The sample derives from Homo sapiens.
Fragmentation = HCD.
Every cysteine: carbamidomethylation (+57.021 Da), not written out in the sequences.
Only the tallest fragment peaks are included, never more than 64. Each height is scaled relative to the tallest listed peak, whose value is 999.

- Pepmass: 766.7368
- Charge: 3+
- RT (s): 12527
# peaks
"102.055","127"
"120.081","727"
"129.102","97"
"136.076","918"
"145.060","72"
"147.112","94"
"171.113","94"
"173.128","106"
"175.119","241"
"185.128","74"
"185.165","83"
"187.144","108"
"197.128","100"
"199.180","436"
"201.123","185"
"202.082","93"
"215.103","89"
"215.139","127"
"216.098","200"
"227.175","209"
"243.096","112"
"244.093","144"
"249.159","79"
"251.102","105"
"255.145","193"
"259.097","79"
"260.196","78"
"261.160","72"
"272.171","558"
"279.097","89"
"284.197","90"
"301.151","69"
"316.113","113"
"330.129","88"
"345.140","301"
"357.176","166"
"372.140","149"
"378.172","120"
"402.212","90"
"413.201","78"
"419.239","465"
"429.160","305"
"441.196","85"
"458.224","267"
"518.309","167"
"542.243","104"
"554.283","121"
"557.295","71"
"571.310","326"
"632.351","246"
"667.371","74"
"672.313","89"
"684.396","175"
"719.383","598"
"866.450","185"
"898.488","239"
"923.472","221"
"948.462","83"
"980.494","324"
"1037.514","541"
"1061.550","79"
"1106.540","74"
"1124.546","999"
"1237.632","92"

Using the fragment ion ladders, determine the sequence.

Precursor record: m/z 766.7368 | charge 3+ | neutral mass 2297.189 Da.

y series, read from the C-terminus, beginning at water plus a proton (19.018):
y1 175.119: +156.101 = R
y2 272.171: +97.052 = P
y3 419.239: +147.068 = F
y4 518.309: +99.070 = V
y5 632.351: +114.042 = N
y6 719.383: +87.032 = S
y7 866.450: +147.067 = F
y8 923.472: +57.022 = G
y9 980.494: +57.022 = G
y10 1037.514: +57.020 = G
y11 1124.546: +87.032 = S
y12 1237.632: +113.086 = L/I
Whole peptide (MH+) minus the last y ion: 1060.56 = a gap (residues unknown)

b ions, from the N-terminus, starting at a proton (1.007):
b2 227.175: +226.168 = possibly L/I + L/I
b ion 571.310: +344.135 = a gap (residues unknown)
b ion 684.396: +113.086 = L/I
b ion 898.488: +214.092 = a gap that could be D + V
b ion 1061.550: +163.062 = Y

These singly charged ions give only part of the sequence: (226.168 Da)(344.135 Da)L(214.092 Da)YLSGGGFSNVFPR. Read L as L or I.

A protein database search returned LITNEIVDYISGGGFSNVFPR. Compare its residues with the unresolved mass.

226.168: LI, 226.168 by calculation
344.135: TNE, 344.133 by calculation
214.092: VD, 214.095 by calculation
Whole peptide: calculated 2297.169 Da, measured 2297.189.

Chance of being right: 0.99
Peak identities:
y1: 175.119
y2: 272.171
y3: 419.239
y4: 518.309
y5: 632.351
y6: 719.383
y7: 866.450
y8: 923.472
y9: 980.494
y10: 1037.514
y11: 1124.546
y12: 1237.632
b2: 227.175
b5: 571.310
b6: 684.396
b8: 898.488
b9: 1061.550
y2-NH3: 255.145
y3-NH3: 402.212
y11-H2O: 1106.540
b5-NH3: 554.283
b6-NH3: 667.371
a2: 199.180
int(SG): 145.060
int(IS-CO): 173.128
int(IT-CO): 187.144
int(IT-H2O): 197.128
int(IS): 201.123
int(SN): 202.082
int(VD): 215.103
int(IT): 215.139
int(TN): 216.098
int(NE): 244.093
int(DY-CO): 251.102
int(DY): 279.097
int(SNV): 301.151
int(TNE): 345.140
int(NEI): 357.176
int(ITNE): 458.224
imm. E: 102.055
imm. F: 120.081
imm. Y: 136.076